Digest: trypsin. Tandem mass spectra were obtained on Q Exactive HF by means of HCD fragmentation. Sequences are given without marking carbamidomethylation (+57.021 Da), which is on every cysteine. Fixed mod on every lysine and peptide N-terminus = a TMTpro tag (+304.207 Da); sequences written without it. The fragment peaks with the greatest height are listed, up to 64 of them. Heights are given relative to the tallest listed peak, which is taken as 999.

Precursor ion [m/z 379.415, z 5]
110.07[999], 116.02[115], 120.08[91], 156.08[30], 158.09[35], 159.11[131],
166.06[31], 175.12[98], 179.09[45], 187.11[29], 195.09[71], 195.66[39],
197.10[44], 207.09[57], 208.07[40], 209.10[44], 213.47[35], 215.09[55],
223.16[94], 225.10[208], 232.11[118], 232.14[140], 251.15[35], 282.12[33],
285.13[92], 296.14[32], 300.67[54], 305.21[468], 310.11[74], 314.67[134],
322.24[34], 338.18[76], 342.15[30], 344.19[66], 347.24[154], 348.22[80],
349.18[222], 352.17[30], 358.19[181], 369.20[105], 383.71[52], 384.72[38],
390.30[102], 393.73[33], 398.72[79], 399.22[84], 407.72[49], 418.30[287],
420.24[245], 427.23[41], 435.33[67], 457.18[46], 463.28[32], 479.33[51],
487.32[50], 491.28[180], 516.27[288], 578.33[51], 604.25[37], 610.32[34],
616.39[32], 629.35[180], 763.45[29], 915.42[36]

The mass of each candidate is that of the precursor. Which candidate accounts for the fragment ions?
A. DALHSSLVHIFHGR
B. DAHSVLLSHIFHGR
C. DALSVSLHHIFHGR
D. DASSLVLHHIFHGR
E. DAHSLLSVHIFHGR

The answer is DAHSVLLSHIFHGR, option B.

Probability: 99%
Annotation: 110.07 imm H; 120.08 imm F; 158.09 y1-NH3; 159.11 SV-CO internal; 175.12 y1; 187.11 SV internal; 195.09 HG internal; 197.10 HS-CO internal; 207.09 HS-H2O internal; 209.10 AH internal; 223.16 HI-CO internal; 225.10 HS internal; 232.14 y2; 251.15 HI internal; 285.13 FH internal; 296.14 AHS internal; 305.21 intact tag; 314.67 b3(2+); 338.18 LSH internal; 342.15 FHG internal; 349.18 b4-H2O(2+); 352.17 y3-NH3; 358.19 b4(2+); 369.20 y3; 383.71 y6(2+); 398.72 b5-H2O(2+); 407.72 b5(2+); 420.24 b1; 427.23 y7(2+); 463.28 a2; 491.28 b2; 516.27 y4; 629.35 y5